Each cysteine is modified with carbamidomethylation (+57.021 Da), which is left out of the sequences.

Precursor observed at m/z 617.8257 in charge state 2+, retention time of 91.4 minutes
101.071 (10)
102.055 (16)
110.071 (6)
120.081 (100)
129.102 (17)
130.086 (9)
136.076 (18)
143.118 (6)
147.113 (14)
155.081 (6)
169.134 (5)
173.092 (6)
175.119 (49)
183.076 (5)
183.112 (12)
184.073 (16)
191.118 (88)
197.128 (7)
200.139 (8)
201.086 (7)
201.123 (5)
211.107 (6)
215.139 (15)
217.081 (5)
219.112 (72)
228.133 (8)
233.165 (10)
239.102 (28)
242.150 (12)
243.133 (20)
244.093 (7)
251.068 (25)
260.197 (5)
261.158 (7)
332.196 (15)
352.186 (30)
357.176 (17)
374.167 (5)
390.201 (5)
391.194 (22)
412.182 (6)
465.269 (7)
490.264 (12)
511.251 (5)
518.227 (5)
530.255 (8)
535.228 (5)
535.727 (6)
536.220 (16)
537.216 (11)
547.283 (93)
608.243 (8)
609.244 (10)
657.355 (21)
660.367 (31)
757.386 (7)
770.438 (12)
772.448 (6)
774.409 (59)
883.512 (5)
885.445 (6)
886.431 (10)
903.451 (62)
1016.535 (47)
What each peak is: y1 = 175.12, y3 = 391.19, y4 = 490.26, y5 = 547.28, y6 = 660.37, y7 = 774.41, y8 = 903.45, y9 = 1016.54, b2 = 219.11, b3 = 332.20, y3-NH3 = 374.17, y5-NH3 = 530.26, y7-NH3 = 757.39, y8-H2O = 885.45, y8-NH3 = 886.43, a2 = 191.12, VT-H2O internal = 183.11, NL-CO internal = 200.14, VT internal = 201.12, LE-CO internal = 215.14, TD internal = 217.08, NL internal = 228.13, FL-CO internal = 233.17, LE internal = 243.13, EN internal = 244.09, FL internal = 261.16, LEN internal = 357.18, FLE internal = 390.20, Imm-E = 102.06, Imm-F = 120.08
Peptide call: AFLENLGVTDR [confident, 99%]
Modifications: none
Monoisotopic mass: 1233.6354 Da
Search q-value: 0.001
Protein match: Uncharacterized protein (D9Q98_000265, A0A9D4TXW2)
Protein's organism: Chlorella vulgaris
Termini: one end was not made by the enzyme
Residues the ladder does not order: A1-F2, T9-D10

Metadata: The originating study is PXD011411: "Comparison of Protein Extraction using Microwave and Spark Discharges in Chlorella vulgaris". In terms of species, the sample is from Chlorella vulgaris. Recorded for this sample: material: whole cells; treatment: spark discharge; extract: pellet; time: directly processed. The proteins had been digested by trypsin. MS/MS on Q Exactive, fragmentation by HCD.